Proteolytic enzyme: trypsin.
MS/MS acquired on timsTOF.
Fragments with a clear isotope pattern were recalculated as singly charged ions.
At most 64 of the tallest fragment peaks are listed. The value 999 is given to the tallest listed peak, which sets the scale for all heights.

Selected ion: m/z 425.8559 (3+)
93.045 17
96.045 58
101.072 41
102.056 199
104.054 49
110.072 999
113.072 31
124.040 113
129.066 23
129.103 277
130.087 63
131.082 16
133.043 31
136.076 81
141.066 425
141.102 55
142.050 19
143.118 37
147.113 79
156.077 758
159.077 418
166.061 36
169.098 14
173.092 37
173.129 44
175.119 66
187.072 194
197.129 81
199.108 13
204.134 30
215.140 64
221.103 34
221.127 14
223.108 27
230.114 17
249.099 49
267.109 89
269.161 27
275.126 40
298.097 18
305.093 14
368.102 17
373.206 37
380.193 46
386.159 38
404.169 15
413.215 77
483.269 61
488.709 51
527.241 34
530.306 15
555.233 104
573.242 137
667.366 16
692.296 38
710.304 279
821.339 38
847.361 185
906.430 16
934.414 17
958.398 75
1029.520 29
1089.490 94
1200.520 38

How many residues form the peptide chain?
Peptide length = 11 residues.

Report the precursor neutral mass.
It comes to 1274.546 Da, via (m/z − 1.00728) × 3.

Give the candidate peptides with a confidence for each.
* GEIEHHC(cam)SGLH, almost certain

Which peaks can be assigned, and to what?
156.077,y1
269.161,y2
413.215,y4
573.242,y5
710.304,y6
847.361,y7
488.709,y8++
1089.490,y9
187.072,b2
555.233,y5-H2O
692.296,y6-H2O
958.398,y8-H2O
1200.520,y10-H2O
159.077,a2
249.099,EH-H2O internal
267.109,EH internal
275.126,HH internal
298.097,HC(cam) internal
305.093,C(cam)SG internal
380.193,IEH internal
386.159,EHH-H2O internal
404.169,EHH internal
102.056,E immonium
110.072,H immonium
133.043,C(cam) immonium

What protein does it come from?
Golgi apparatus protein 1 (Glg1, Q61543), residues 442 to 452.

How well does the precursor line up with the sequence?
Error -0.3 ppm vs. calculated m/z 425.8560.

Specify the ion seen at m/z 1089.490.
m/z 1089.490 = y9; the last 9 residues (IEHHCSGLH), charge 1+.

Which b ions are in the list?
b2.